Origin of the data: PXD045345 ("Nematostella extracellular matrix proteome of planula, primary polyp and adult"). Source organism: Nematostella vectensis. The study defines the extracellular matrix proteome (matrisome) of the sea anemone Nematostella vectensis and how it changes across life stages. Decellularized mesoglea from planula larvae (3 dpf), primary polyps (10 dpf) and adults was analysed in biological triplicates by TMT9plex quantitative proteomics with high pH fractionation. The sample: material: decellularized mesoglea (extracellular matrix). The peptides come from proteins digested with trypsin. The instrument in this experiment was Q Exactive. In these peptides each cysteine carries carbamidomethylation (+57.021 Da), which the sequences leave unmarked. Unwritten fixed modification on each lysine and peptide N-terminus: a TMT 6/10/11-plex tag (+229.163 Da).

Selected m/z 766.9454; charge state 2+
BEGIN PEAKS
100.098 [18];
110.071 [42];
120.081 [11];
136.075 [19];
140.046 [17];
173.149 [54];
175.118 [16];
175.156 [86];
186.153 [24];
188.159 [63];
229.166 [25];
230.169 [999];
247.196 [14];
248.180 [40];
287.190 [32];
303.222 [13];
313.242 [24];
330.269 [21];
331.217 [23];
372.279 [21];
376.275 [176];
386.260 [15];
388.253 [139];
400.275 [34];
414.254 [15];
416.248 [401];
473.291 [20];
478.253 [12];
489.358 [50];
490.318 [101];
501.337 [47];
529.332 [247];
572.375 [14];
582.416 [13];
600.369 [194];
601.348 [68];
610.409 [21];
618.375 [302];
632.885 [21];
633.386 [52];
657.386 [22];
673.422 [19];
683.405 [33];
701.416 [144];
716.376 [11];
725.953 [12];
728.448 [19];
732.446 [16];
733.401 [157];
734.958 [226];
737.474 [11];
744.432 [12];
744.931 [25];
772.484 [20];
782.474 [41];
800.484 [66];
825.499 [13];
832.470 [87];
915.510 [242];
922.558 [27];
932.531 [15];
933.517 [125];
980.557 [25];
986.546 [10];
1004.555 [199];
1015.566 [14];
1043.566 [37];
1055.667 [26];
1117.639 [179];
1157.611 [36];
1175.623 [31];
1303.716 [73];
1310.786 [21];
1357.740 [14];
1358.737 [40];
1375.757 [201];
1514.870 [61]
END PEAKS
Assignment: WLATVDQNK
ID confidence: 0.99
Error: -0.1 ppm | Share of listed intensity explained: 71% | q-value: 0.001 | Order taken from the database: none
Peak labels: tag ion 230.17; y_1 376.28; a_1 388.25; b_1 416.25; y_2-NH3 473.29; y_2 490.32; a_2 501.34; b_2 529.33; a_3 572.38; b_3 600.37; y_3-NH3 601.35; y_3 618.38; a_4 673.42; b_4-H2O 683.41; b_4 701.42; y_4-NH3 716.38; y_4 733.40; a_5 772.48; b_5-H2O 782.47; b_5 800.48; y_5 832.47; b_6 915.51; y_6 933.52; y_7-H2O 986.55; y_7 1004.56; b_7 1043.57; y_8 1117.64; b_8 1157.61